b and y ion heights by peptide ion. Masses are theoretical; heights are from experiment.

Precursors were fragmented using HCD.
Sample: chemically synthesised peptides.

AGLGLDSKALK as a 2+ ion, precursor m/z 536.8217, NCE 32
129.066 60 b2
147.113 200 y1
242.150 100 b3
260.197 70 y2
299.171 160 b4
331.234 90 y3
387.740 70 y7++
412.255 30 b5
416.250 430 y8++
459.329 40 y4
472.792 390 y9++
501.303 330 y10++
527.282 20 b6
546.361 210 y5
661.388 529 y6
742.409 30 b8
774.472 240 y7
813.446 120 b9
831.493 999 y8
926.531 80 b10
944.578 70 y9
1001.599 40 y10

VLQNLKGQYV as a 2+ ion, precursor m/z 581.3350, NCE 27
118.086 250 y1
213.160 718 b2
281.150 624 y2
341.218 219 b3
441.264 94 b8++
455.261 94 b4
475.259 312 y8++
522.795 125 b9++
531.801 219 y9++
568.345 219 b5
594.325 406 y5
707.409 250 y6
753.462 62 b7
821.452 905 y7
881.520 749 b8
949.510 999 y8
1044.584 219 b9
1062.594 187 y9

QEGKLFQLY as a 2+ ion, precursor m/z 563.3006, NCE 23
182.081 999 y1
258.108 200 b2
295.165 679 y2
315.130 10 b3
352.192 10 b6++
416.222 120 b7++
423.224 150 y3
443.225 20 b4
472.764 679 b8++
556.309 30 b5
570.292 70 y4
683.376 30 y5
703.377 70 b6
811.471 10 y6
831.436 150 b7
868.493 240 y7
944.520 80 b8
997.535 40 y8